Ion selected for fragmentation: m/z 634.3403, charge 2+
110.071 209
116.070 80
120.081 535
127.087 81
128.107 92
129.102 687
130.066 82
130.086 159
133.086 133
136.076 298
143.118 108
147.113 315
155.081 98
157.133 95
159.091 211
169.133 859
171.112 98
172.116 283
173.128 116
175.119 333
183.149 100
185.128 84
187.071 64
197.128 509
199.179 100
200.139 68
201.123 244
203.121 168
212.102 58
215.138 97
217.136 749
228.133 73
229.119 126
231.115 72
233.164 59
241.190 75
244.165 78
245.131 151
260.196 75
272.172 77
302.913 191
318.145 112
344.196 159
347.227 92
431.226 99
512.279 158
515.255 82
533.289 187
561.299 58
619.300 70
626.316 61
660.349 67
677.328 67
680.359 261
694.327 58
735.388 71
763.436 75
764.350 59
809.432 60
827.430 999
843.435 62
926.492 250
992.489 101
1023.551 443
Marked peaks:
147.113,y1 +K
260.196,y2 +I
347.227,y3 +S
533.289,y5 +GE
680.359,y6 +F
827.430,y7 +F
926.492,y8 +V
1023.551,y9 +P
512.279,y9^2
245.131,b2 +ML
735.388,b6
129.102,y1-H2O
130.086,y1-NH3
217.136,a2
344.196,PVF internal
677.328,PVFFGE internal
120.081,Imm-F
Interpretation: MLPVFFGESIK, very strong, 99%
Modifications: none; Chemical formula: C61H94N12O15S; Calculated monoisotopic mass: 1266.6682 Da; Matched intensity: 46%; Backbone bonds with an ion: 8 of 10; Stretches of unproven order: M1-L2, G7-E8

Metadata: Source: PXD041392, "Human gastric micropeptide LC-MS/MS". Species sampled: Homo sapiens. Tissue or cells lysed in urea/thiourea/CHAPS buffer, sequential ultrafiltration (30, 10, 3 kDa); 3–10 kDa and <3 kDa fractions trypsin digested; nano C18 LC, data-dependent MS/MS on Orbitrap, Mascot search against ORF library. The sample: extract: 3-10 kDa ultrafiltration fraction. Digestion enzyme: trypsin. The peptide ions were fragmented by HCD; the mass spectrometer was Orbitrap Fusion Lumos.